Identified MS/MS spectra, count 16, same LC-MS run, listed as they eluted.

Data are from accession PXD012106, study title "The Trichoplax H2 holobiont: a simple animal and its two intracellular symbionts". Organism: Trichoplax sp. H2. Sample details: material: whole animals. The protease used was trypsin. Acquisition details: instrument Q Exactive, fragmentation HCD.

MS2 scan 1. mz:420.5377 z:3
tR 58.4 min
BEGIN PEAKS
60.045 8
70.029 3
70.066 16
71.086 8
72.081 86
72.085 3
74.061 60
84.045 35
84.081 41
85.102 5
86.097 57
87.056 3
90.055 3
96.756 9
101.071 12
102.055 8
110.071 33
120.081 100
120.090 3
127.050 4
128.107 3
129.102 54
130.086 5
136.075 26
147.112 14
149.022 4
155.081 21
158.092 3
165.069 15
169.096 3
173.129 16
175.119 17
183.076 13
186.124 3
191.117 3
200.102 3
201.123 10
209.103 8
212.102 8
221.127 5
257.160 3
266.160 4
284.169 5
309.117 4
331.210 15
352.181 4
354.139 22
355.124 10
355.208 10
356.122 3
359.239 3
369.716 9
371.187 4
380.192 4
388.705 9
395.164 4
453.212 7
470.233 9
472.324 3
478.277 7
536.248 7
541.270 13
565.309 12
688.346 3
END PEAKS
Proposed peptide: QAGDVTFADAHK
How sure: firm
Competing matches: none close
Modified residues: none
Molecular formula: C54H82N16O19
Calculated mass: 1258.5942 Da
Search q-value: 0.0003
Protein match: RRM domain-containing protein (TRIADDRAFT_23659, B3RTL0)
Peaks accounted for:
- imm. V, 72.081
- y1²⁺, 74.061
- imm. Q-NH3, 84.045
- imm. K-NH3, 84.081
- a1, 101.071
- imm. H, 110.071
- imm. F, 120.081
- y1-H2O, 129.102
- y1-NH3, 130.086
- y1, 147.112
- int. VT-CO, 173.129
- b2-NH3, 183.076
- b2, 200.102
- int. VT, 201.123
- int. AH, 209.103
- y2-H2O, 266.160
- y2, 284.169
- b4-H2O, 354.139
- b4-NH3, 355.124
- y3, 355.208
- int. ADAH, 395.164
- b5-H2O, 453.212
- y4, 470.233
- y5, 541.270
- y6, 688.346

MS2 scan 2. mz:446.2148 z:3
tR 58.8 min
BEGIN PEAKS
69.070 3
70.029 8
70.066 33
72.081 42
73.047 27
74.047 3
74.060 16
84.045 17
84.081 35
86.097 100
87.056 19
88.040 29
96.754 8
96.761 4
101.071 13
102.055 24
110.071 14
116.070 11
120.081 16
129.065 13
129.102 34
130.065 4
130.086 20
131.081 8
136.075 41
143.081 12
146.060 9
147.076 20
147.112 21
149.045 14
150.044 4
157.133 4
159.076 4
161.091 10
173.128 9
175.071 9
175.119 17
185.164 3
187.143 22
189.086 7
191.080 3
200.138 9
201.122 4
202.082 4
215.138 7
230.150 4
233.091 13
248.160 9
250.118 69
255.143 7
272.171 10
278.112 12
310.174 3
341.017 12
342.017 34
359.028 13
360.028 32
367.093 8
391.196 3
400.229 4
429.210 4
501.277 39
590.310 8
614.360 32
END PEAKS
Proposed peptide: SSNSGHYVAWTK
How sure: good
Competing matches: none close
Modified residues: none
Molecular formula: C59H85N17O19
Calculated mass: 1335.6208 Da
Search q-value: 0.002
Protein match: Ubiquitin carboxyl-terminal hydrolase (TRIADDRAFT_50530, B3S1G1)
Peaks accounted for:
- imm. V, 72.081
- y1²⁺, 74.060
- imm. K-NH3, 84.081
- imm. N, 87.056
- imm. H, 110.071
- y2-NH3²⁺, 116.070
- y1-H2O, 129.102
- y1-NH3, 130.086
- imm. Y, 136.075
- a2, 147.076
- y1, 147.112
- b2, 175.071
- y2-H2O, 230.150
- y2, 248.160
Likely interfering peptide: NYITQPR, 2+, precursor 446.24. Ions: y1 175.119, y2 272.171, b2 278.112, b3 391.196, y3 400.229, y4 501.277, y5 614.360

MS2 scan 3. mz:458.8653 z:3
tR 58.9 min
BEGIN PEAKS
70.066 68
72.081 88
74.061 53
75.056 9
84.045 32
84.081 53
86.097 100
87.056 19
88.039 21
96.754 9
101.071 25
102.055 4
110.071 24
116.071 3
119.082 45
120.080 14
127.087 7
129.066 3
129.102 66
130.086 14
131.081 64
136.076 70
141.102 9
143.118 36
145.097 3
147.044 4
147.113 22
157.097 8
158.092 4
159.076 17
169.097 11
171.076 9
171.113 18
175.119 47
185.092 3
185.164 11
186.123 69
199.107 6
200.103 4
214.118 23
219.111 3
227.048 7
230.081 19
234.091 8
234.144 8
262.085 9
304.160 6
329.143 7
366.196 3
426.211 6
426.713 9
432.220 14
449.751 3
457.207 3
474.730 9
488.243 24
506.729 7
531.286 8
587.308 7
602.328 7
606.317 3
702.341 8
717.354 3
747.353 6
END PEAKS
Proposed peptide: TC(+57.02)TPSSFHYM(+15.99)K
How sure: good
Competing matches: none close
Modified residues: carbamidomethylation on C2 and oxidation on M10
Molecular formula: C59H87N15O19S2
Calculated mass: 1373.5744 Da
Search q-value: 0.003
Protein match: Expressed protein (TRIADDRAFT_63614, B3RN48)
Peaks accounted for:
- imm. P, 70.066
- y1²⁺, 74.061
- imm. K-NH3, 84.081
- imm. H, 110.071
- imm. F, 120.080
- y1-H2O, 129.102
- y1-NH3, 130.086
- imm. Y, 136.076
- y1, 147.113
- a2, 234.091
- b2, 262.085
- y3, 457.207
- y8-CH4SO²⁺, 474.730
- y8²⁺, 506.729

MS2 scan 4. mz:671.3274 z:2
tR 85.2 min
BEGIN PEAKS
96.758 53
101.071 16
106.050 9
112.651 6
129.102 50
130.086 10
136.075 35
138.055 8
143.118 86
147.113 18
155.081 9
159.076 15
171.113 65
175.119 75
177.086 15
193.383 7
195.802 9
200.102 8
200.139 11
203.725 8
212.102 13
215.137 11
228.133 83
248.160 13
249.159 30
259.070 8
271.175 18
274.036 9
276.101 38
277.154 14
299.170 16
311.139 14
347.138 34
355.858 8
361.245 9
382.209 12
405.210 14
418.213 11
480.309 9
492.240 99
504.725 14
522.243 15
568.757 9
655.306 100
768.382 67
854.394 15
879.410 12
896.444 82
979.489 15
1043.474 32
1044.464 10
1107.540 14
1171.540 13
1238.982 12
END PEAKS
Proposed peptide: VAGAM(+15.99)QLYSTER
How sure: firm
Competing matches: none close
Modified residues: oxidation on M5
Molecular formula: C56H92N16O20S
Calculated mass: 1340.6395 Da
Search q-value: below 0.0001
Protein match: Clathrin heavy chain (TRIADDRAFT_51044, B3SAN9)
Peaks accounted for:
- imm. Q, 101.071
- imm. Y, 136.075
- a2, 143.118
- b2, 171.113
- y1, 175.119
- int. AGA, 200.102
- a3, 200.139
- b3, 228.133
- int. LY-CO, 249.159
- a4, 271.175
- int. M(+15.99)Q, 276.101
- int. LY, 277.154
- b4, 299.170
- int. AM(+15.99)Q, 347.138
- b5-CH4SO, 382.209
- y3, 405.210
- y4, 492.240
- y8²⁺, 522.243
- y5, 655.306
- y6, 768.382
- y7-NH3, 879.410
- y7, 896.444
- y8, 1043.474
- y10-CH4SO, 1107.540
- y10, 1171.540

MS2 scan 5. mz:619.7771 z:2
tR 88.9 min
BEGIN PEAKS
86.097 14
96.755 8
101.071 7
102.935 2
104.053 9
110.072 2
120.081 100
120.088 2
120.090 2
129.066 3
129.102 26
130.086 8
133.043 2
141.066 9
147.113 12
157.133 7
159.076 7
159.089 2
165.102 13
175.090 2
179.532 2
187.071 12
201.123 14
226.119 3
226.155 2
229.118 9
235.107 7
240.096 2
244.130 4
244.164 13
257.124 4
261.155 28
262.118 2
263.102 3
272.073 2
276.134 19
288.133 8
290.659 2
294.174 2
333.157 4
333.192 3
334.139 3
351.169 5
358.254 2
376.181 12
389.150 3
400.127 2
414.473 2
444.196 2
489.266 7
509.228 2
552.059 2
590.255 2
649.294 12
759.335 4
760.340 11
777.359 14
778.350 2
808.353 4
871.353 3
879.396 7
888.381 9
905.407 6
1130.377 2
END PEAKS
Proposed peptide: ADFQQC(+57.02)LDNK
How sure: firm
Competing matches: none close
Modified residues: carbamidomethylation on C6
Molecular formula: C51H79N15O19S
Calculated mass: 1237.5397 Da
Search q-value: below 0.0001
Protein match: Cytoplasmic aconitate hydratase (TRIADDRAFT_63287, B3RTH5)
Peaks accounted for:
- imm. L/I, 86.097
- imm. Q, 101.071
- imm. F, 120.081
- y1-H2O, 129.102
- y1-NH3, 130.086
- imm. C(cam), 133.043
- y1, 147.113
- a2, 159.076
- b2, 187.071
- int. LD-CO, 201.123
- int. LD, 229.118
- int. DF-CO, 235.107
- y2-NH3, 244.130
- int. QQ, 257.124
- y2, 261.155
- int. DF, 263.102
- int. FQ, 276.134
- b3, 334.139
- y3, 376.181
- int. C(+57.02)LD, 389.150
- y4, 489.266
- b5, 590.255
- y5, 649.294
- y6, 777.359
- y7-NH3, 888.381
- y7, 905.407

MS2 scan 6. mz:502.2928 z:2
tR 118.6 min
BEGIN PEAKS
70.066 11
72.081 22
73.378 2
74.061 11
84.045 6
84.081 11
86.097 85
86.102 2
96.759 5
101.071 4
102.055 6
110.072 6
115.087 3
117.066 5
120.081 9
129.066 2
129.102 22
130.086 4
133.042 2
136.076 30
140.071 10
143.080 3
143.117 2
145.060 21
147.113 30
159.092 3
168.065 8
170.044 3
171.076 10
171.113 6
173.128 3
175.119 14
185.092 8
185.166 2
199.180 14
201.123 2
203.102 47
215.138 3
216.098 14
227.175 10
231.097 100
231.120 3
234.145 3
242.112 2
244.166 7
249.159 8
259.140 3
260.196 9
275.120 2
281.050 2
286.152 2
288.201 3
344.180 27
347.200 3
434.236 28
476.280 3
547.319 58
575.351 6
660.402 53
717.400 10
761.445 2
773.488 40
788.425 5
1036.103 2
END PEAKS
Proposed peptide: TEIIISATR
How sure: firm
Competing matches: none close
Modified residues: none
Molecular formula: C43H78N12O15
Calculated mass: 1002.5710 Da
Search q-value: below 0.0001
Protein match: 30S ribosomal protein S3, chloroplastic (TRIADDRAFT_38207, B3S7B3)
Peaks accounted for:
- a1, 74.061
- imm. E-H2O, 84.045
- imm. L/I, 86.097
- imm. E, 102.055
- int. IS-CO, 173.128
- y1, 175.119
- int. II-CO, 199.180
- int. IS, 201.123
- a2, 203.102
- int. II, 227.175
- b2, 231.097
- y2-NH3, 259.140
- b3, 344.180
- y3, 347.200
- y4, 434.236
- y5, 547.319
- y6, 660.402
- y7, 773.488

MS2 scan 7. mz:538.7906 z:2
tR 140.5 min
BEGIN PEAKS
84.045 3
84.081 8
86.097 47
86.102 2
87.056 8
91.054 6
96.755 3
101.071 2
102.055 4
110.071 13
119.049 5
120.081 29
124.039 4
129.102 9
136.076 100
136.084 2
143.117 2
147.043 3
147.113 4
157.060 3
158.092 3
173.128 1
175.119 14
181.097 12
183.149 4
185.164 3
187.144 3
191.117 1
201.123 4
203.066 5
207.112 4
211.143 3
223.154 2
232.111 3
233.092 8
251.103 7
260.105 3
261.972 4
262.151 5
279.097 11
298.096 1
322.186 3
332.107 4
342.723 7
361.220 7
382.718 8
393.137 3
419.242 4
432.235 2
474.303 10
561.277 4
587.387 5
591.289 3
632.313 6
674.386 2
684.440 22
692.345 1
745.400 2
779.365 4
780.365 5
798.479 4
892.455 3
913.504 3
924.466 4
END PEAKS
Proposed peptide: YDNPILVSR
How sure: firm
Competing matches: none close
Modified residues: none
Molecular formula: C48H77N13O15
Calculated mass: 1075.5662 Da
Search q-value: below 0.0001
Protein match: Axonemal dynein light chain p33 (TRIADDRAFT_27491, B3S206)
Peaks accounted for:
- imm. L/I, 86.097
- imm. N, 87.056
- imm. Y, 136.076
- y1-NH3, 158.092
- y1, 175.119
- int. PI-CO, 183.149
- int. PI, 211.143
- a2, 251.103
- y2, 262.151
- b2, 279.097
- y6²⁺, 342.723
- y3, 361.220
- b3, 393.137
- y4, 474.303
- y5, 587.387
- y6, 684.440
- y7, 798.479
- y8, 913.504
Likely interfering peptide: YC(+57.02)VC(+57.02)HLSTGDMLR, 3+, precursor 537.91. Ions: y3 419.242, y5 591.289, y7 779.365, y8 892.455

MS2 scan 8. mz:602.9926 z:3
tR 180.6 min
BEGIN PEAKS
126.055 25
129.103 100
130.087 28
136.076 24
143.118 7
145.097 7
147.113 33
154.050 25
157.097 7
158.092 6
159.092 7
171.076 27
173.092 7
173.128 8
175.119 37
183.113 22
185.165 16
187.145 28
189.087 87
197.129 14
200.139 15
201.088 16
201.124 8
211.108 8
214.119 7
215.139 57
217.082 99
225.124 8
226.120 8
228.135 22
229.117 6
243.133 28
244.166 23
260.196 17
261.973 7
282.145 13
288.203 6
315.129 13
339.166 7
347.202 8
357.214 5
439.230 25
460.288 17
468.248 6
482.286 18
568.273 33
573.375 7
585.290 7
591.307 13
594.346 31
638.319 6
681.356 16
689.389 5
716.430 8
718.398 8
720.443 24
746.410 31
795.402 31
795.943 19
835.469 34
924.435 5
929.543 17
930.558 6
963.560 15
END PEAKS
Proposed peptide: SEVGGFSTINVDKVNIK
How sure: good
Competing matches: none close
Modified residues: none
Molecular formula: C79H131N21O27
Calculated mass: 1805.9523 Da
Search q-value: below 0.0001
Protein match: JmjC domain-containing protein (TRIADDRAFT_27062, B3RZK9)
Peaks accounted for:
- y1-H2O, 129.103
- y1-NH3, 130.087
- y1, 147.113
- a2, 189.087
- int. VGG, 214.119
- b2, 217.082
- y2, 260.196
- y3-NH3, 357.214
- y12²⁺, 689.389
- y6, 716.430
- y14²⁺, 746.410
- y15²⁺, 795.943
- y8, 929.543

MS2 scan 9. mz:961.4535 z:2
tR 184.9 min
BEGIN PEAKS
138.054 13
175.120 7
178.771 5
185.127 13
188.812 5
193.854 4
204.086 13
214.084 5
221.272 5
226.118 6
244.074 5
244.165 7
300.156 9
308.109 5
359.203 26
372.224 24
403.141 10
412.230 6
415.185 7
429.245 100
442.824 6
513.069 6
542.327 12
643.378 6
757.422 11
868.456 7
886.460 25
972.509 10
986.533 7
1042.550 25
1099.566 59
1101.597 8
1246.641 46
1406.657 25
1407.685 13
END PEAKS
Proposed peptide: IADDTC(+57.02)FGGVENTIGPQK
How sure: firm
Competing matches: none close
Modified residues: carbamidomethylation on C6
Molecular formula: C81H128N22O30S
Calculated mass: 1920.8887 Da
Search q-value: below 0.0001
Protein match: VPS10 domain-containing protein (TRIADDRAFT_62105, B3SCV0)
Peaks accounted for:
- b2, 185.127
- int. PQ, 226.118
- b3, 300.156
- int. C(+57.02)F, 308.109
- y3, 372.224
- b4, 415.185
- y4, 429.245
- y5, 542.327
- y6, 643.378
- y7, 757.422
- y8-H2O, 868.456
- y8, 886.460
- y10, 1042.550
- y11, 1099.566
- y12, 1246.641
- y13, 1406.657

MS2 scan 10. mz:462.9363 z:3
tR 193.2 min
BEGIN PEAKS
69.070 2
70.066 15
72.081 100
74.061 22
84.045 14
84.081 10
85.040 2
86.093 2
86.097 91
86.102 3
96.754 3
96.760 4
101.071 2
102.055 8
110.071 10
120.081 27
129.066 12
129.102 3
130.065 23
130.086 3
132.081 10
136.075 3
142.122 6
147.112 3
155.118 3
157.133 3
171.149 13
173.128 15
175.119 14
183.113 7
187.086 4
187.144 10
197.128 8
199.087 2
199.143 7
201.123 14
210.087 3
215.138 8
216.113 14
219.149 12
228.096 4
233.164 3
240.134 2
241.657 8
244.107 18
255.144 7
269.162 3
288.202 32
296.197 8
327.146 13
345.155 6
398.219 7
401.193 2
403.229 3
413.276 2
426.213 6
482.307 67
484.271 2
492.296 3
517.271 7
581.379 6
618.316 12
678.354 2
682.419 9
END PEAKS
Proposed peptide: ITVVVGTVTNDIR
How sure: firm
Competing matches: none close
Modified residues: none
Molecular formula: C60H107N17O20
Calculated mass: 1385.7878 Da
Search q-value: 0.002
Protein match: Large ribosomal subunit protein uL15/eL18 domain-containing protein (TRIADDRAFT_52962, B3RMX6)
Peaks accounted for:
- imm. V, 72.081
- imm. T, 74.061
- imm. L/I, 86.097
- y1, 175.119
- a2, 187.144
- b2-H2O, 197.128
- b2, 215.138
- y2, 288.202
- b3-H2O, 296.197
- y3, 403.229
- b4, 413.276
- y4, 517.271
- y5, 618.316

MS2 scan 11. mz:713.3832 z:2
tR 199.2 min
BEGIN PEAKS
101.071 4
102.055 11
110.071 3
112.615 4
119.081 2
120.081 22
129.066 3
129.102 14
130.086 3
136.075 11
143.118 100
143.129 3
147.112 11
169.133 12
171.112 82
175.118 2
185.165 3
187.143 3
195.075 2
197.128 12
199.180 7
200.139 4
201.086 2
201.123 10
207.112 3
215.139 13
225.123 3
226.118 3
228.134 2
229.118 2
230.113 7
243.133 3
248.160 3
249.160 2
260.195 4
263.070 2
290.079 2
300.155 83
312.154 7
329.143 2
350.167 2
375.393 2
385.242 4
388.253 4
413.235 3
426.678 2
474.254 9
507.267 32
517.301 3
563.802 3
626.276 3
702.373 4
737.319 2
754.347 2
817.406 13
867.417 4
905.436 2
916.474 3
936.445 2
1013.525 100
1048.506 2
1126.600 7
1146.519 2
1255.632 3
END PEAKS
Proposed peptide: GIELPVDNAEQLK
How sure: firm
Competing matches: none close
Modified residues: none
Molecular formula: C62H104N16O22
Calculated mass: 1424.7511 Da
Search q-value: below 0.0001
Protein match: adenosine deaminase (TRIADDRAFT_61081, B3S9Z6)
Peaks accounted for:
- imm. Q, 101.071
- imm. E, 102.055
- y1-H2O, 129.102
- y1-NH3, 130.086
- a2, 143.118
- y1, 147.112
- int. PV-CO, 169.133
- b2, 171.112
- int. PV, 197.128
- int. AE, 201.086
- int. IE-CO, 215.139
- int. IE-H2O, 225.123
- int. IE, 243.133
- y2, 260.195
- b3, 300.155
- int. PVD, 312.154
- int. VDN, 329.143
- a4, 385.242
- y3, 388.253
- b4, 413.235
- y9²⁺, 507.267
- y4, 517.301
- y10²⁺, 563.802
- int. PVDNAE, 626.276
- y6, 702.373
- y7, 817.406
- y8, 916.474
- y9, 1013.525
- y10, 1126.600
- y11, 1255.632

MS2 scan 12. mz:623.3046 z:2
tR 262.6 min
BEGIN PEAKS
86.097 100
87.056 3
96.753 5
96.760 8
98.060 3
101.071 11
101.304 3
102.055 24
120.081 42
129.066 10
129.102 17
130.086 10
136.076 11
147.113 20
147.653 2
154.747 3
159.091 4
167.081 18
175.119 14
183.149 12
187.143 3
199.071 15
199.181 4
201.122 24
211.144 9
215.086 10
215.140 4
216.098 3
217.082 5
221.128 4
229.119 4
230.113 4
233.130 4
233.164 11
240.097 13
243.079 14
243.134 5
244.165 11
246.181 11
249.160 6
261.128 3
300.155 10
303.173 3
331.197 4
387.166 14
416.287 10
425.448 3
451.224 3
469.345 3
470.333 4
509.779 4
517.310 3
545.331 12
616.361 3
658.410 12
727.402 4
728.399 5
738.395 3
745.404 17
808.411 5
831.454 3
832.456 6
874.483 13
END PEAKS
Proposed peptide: (-17.03)-QMESEIEGIVK
How sure: firm
Competing matches: none close
Modified residues: cyclisation to pyroglutamate on the N-terminus
Molecular formula: C53H88N12O20S
Calculated mass: 1244.5959 Da
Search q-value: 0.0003
Protein match: ATP synthase subunit d, mitochondrial (TRIADDRAFT_36784, B3SCZ7)
Peaks accounted for:
- imm. L/I, 86.097
- imm. Q, 101.071
- imm. E, 102.055
- y1-H2O, 129.102
- y1-NH3, 130.086
- y1, 147.113
- a2, 215.086
- b2, 243.079
- y2, 246.181
- int. IEG, 300.155
- y4, 416.287
- y5, 545.331
- y6, 658.410
- y8, 874.483

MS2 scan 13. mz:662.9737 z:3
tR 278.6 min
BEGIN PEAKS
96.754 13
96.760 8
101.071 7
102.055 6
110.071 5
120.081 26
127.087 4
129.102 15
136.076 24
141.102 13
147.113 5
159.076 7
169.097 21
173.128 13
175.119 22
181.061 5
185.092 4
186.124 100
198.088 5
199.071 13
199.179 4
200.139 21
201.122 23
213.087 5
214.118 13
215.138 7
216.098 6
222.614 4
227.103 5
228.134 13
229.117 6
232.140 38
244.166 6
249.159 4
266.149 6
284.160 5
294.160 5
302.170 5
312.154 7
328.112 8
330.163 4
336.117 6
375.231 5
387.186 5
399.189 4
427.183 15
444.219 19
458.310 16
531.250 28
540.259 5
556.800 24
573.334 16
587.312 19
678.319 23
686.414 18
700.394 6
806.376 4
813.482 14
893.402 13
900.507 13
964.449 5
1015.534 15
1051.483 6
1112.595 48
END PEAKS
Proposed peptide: (+42.01)-SSIGTGYDLSASQFSPDGR
How sure: firm
Competing matches: none close
Modified residues: acetylation on the N-terminus
Molecular formula: C84H127N23O33
Calculated mass: 1985.8967 Da
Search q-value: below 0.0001
Protein match: Proteasome subunit alpha type (TRIADDRAFT_63422, B3SAI5)
Peaks accounted for:
- imm. Q, 101.071
- a1, 102.055
- imm. F, 120.081
- imm. Y, 136.076
- y1, 175.119
- int. GTG-H2O, 198.088
- b2-H2O, 199.071
- int. GTG, 216.098
- y4²⁺, 222.614
- y2, 232.140
- a3, 302.170
- b3-H2O, 312.154
- b3, 330.163
- int. GYD, 336.117
- b4, 387.186
- y4, 444.219
- y5, 531.250
- y6, 678.319
- y7, 806.376
- y8, 893.402
- y9, 964.449
- y10, 1051.483
Likely interfering peptide: NVPDDVLDLVAR, 2+, precursor 663.36. Ions: b2 214.118, y4 458.310, y5 573.334, y6 686.414, y8 900.507, y9 1015.534, y10 1112.595

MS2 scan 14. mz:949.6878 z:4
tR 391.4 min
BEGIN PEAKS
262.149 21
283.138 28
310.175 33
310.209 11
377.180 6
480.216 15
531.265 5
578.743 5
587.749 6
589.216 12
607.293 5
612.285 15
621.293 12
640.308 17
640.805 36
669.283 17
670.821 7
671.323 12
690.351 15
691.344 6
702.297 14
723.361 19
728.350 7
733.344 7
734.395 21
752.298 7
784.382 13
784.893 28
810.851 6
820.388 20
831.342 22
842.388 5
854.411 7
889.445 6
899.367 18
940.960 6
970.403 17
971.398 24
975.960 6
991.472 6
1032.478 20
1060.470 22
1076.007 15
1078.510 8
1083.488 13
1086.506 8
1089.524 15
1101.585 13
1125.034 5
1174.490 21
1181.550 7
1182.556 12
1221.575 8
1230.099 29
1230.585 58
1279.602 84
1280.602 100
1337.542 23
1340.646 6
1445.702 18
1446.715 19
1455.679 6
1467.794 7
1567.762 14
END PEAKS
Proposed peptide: HSGFC(+57.02)LETQNYPNAINQDNFPSC(+57.02)VIRPGGPDYK
How sure: good
Competing matches: none close
Modified residues: carbamidomethylation on C5 and carbamidomethylation on C23
Molecular formula: C165H243N47O53S2
Calculated mass: 3794.7206 Da
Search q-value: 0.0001
Protein match: Galactose mutarotase (TRIADDRAFT_28936, B3S4K8)
Peaks accounted for:
- int. PNA, 283.138
- y2, 310.175
- b10-H2O²⁺, 578.743
- b10²⁺, 587.749
- b5, 589.216
- b11²⁺, 669.283
- b6, 702.297
- y13²⁺, 723.361
- y7, 733.344
- y22³⁺, 820.388
- b7, 831.342
- y8, 889.445
- y18²⁺, 1032.478
- b9, 1060.470
- y10, 1101.585
- b10, 1174.490
- y21²⁺, 1181.550
- y22-NH3²⁺, 1221.575
- y22²⁺, 1230.099
- b11, 1337.542
- y13, 1445.702
- y13+i, 1446.715

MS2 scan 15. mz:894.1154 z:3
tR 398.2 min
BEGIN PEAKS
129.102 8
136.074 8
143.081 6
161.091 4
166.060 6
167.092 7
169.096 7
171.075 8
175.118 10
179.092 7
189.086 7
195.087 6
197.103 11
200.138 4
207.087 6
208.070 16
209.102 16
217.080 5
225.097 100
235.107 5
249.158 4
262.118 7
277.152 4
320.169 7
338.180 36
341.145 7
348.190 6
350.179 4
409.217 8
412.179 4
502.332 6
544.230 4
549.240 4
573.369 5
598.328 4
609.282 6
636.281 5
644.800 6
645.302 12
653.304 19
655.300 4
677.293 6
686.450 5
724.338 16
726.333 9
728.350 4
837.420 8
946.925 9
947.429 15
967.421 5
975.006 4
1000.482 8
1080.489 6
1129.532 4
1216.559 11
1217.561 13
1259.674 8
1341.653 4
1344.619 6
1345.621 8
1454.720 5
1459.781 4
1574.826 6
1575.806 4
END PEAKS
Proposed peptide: STDTNNVFNIDSLSDEELLANLKK
How sure: good
Competing matches: none close
Modified residues: none
Molecular formula: C114H186N30O44
Calculated mass: 2679.3239 Da
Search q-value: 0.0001
Protein match: LEM-like domain-containing protein (TRIADDRAFT_52400, B3RIA0)
Peaks accounted for:
- y1-H2O, 129.102
- a2, 161.091
- b2-H2O, 171.075
- b2, 189.086
- y4, 502.332
- y5, 573.369
- y6, 686.450
- y17²⁺, 975.006
- y11, 1259.674
- y13, 1459.781
- y14, 1574.826

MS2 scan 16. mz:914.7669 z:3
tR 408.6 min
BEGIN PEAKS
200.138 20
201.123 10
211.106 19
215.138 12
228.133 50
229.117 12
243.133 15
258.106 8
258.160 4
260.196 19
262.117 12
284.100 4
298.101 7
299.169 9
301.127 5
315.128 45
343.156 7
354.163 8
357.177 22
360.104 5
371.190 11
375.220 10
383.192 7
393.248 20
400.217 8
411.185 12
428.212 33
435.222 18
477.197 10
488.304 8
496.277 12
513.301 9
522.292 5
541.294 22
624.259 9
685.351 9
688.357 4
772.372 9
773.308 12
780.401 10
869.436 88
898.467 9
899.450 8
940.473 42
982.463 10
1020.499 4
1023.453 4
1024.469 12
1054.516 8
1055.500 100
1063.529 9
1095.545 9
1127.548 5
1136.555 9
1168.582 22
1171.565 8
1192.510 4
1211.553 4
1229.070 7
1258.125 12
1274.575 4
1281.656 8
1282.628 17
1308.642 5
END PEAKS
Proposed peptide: GQELIFNLDEDWNIDAPSYEFVK
How sure: firm
Competing matches: none close
Modified residues: none
Molecular formula: C126H180N28O41
Calculated mass: 2741.2861 Da
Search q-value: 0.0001
Protein match: Elongation factor 1-gamma (TRIADDRAFT_63207, B3RJK0)
Peaks accounted for:
- int. NL-CO, 200.138
- int. LD-CO, 201.123
- int. EL-CO, 215.138
- int. NL, 228.133
- int. LD, 229.117
- int. EL, 243.133
- int. QE, 258.106
- int. FN, 262.117
- b3-NH3, 298.101
- int. WN, 301.127
- b3, 315.128
- int. DED, 360.104
- int. QEL, 371.190
- y3, 393.248
- a4, 400.217
- b4-NH3, 411.185
- b4, 428.212
- y7²⁺, 435.222
- int. PSYE, 477.197
- a5, 513.301
- y4, 522.292
- b5, 541.294
- int. PSYEF, 624.259
- y5, 685.351
- b6, 688.357
- y7, 869.436
- b8-NH3, 898.467
- y8, 940.473
- y9, 1055.500
- y10, 1168.582
- b11, 1274.575
- y11, 1282.628